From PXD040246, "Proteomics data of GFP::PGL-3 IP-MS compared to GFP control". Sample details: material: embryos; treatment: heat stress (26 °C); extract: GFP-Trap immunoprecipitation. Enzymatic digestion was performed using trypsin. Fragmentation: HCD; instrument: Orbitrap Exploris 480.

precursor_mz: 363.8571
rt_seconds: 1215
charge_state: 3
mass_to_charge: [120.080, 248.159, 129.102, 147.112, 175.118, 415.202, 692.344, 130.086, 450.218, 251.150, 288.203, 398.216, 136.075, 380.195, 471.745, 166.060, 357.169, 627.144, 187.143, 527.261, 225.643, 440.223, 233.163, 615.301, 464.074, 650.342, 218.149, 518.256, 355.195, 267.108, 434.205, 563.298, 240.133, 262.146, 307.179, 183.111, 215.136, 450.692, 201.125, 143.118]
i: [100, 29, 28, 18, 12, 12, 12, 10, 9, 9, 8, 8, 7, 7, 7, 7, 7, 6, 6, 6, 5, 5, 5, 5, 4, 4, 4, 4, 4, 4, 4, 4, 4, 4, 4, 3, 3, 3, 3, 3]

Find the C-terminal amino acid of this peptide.
The residue is lysine (K).

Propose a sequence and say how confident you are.
FIHELSDTK - confident

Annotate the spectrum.
147.112	y1
248.159	y2
450.218	y4
563.298	y5
692.344	y6
415.202	y7++
471.745	y8++
398.216	b3
527.261	b4
129.102	y1-H2O
130.086	y1-NH3
233.163	a2
251.150	int IH
267.108	int HE
120.080	immonium F

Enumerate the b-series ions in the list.
b3 and b4.